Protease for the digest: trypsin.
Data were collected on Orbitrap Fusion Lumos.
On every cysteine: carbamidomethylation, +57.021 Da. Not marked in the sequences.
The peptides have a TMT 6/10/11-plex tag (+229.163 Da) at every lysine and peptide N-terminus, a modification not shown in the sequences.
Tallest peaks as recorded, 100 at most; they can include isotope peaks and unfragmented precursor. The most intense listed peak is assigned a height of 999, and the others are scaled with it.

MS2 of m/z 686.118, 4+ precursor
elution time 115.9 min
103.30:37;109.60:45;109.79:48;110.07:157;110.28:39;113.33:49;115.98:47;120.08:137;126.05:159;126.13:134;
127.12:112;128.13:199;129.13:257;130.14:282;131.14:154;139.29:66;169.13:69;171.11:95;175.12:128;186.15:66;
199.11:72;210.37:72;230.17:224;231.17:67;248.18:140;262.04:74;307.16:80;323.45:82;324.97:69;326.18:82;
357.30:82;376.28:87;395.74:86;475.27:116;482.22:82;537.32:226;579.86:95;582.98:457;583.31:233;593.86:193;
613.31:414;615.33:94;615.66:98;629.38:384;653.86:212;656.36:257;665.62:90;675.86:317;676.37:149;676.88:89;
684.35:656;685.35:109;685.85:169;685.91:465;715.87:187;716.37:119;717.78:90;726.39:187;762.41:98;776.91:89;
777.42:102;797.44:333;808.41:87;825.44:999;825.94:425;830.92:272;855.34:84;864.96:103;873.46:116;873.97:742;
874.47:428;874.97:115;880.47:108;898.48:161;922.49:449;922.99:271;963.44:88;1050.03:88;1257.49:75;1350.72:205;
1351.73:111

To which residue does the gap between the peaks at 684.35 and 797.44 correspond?
Gap: 113.09 | Match: leucine or isoleucine (L/I) | Residue mass: 113.08

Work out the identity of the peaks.
175.12  y1
482.22  y3
1350.72  y8
675.86  y8++
726.39  y9++
776.91  y10++
825.44  y11++
873.97  y12++
582.98  y12+++
922.49  y13++
615.33  y13+++
613.31  b4
684.35  b5
797.44  b6
898.48  b7
864.96  y12-H2O++
880.47  b7-H2O
656.36  a5
171.11  int TP-CO
199.11  int TP
120.08  Imm-F
230.17  tag ion
126.13  reporter
127.12  reporter
128.13  reporter
129.13  reporter
130.14  reporter
131.14  reporter
231.17  tag ion 13C
583.31  y12+++ 13C
615.66  y13+++ 13C
676.37  y8++ 13C
685.35  b5 13C
777.42  y10++ 13C
825.94  y11++ 13C
874.47  y12++ 13C
874.97  y12++ 13C2
922.99  y13++ 13C
1351.73  y8 13C

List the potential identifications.
DGPNALTPPPTTPEWVKFCR
Match confidence: firm, 99%

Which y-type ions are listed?
y1, y3, y8, y9, y10, y11, y12 and y13.